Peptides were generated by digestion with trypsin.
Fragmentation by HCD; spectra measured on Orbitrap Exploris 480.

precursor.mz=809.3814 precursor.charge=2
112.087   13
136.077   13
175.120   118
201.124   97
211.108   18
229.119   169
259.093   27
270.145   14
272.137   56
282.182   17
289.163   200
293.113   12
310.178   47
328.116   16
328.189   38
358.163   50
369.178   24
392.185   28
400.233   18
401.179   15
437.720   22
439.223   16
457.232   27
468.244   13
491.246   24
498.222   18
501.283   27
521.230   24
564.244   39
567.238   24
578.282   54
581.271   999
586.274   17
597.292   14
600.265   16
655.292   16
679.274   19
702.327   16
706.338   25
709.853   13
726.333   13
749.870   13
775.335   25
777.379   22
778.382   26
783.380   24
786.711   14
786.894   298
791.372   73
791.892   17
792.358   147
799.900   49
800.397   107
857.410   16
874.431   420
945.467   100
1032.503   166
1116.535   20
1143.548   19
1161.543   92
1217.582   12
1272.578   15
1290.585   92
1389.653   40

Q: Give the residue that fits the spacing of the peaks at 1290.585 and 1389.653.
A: With a residue mass of 99.068, valine (V) matches the gap of 99.068.

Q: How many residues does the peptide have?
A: 15 residues.

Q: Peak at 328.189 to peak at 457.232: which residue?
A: They sit 129.043 apart, and that matches glutamate (E) (residue mass 129.043).

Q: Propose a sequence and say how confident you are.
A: EVVEESAPAQSSEQK
P(correct): 0.90

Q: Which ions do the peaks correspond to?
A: 491.246 y4+, 578.282 y5+, 706.338 y6+, 777.379 y7+, 874.431 y8+, 437.720 y8++, 945.467 y9+, 1032.503 y10+, 1161.543 y11+, 581.271 y11++, 1290.585 y12+, 1389.653 y13+, 229.119 b2+, 328.189 b3+, 457.232 b4+, 586.274 b5+, 857.410 y8-NH3+, 1143.548 y11-H2O+, 1272.578 y12-H2O+, 211.108 b2-H2O+, 310.178 b3-H2O+, 439.223 b4-H2O+, 655.292 b6-H2O+, 726.333 b7-H2O+, 201.124 a2+, 259.093 int EE, 358.163 int VEE, 600.265 int PAQSSE